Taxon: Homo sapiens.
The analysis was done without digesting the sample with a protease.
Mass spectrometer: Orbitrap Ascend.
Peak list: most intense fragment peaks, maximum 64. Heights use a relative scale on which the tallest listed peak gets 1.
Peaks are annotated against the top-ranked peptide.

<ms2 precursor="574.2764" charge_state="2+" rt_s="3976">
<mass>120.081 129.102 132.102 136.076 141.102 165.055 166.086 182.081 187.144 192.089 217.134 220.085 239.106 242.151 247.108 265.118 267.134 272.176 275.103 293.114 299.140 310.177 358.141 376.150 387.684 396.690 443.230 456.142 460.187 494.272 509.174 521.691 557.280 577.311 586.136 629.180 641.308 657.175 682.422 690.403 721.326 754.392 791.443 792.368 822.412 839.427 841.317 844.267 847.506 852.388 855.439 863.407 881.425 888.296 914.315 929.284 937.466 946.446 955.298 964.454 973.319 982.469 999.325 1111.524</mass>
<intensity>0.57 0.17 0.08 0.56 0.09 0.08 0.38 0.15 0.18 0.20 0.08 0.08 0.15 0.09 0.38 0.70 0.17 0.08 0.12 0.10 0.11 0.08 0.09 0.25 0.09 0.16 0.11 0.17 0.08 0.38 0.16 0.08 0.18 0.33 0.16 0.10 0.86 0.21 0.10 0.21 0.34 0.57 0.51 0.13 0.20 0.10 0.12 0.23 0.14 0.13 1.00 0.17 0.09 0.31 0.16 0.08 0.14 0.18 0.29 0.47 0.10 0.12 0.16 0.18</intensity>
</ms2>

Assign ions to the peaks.
166.086  y1
267.134  y2
494.272  y4
641.308  y5
754.392  y6
855.439  y7
293.114  b2
881.425  b7
982.469  b8
577.311  y5-64
791.443  y7-64
275.103  b2-18
376.150  b3-18
792.368  b6-18
396.690  b6-18^2
863.407  b7-18
964.454  b8-18
265.118  a2
120.081  imm. F
136.076  imm. Y

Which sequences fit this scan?
EYTLM[Oxidation]RATF
Conf.: 0.99

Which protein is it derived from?
Insulin receptor substrate 2 (IRS2, Q9Y4H2), residues 597 to 605.

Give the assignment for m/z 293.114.
m/z 293.114: b2, the first 2 residues (EY), charge 1+.

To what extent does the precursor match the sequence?
The error is +0.3 ppm, given a calculated m/z of 574.2762.

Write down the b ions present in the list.
b2, b7 and b8.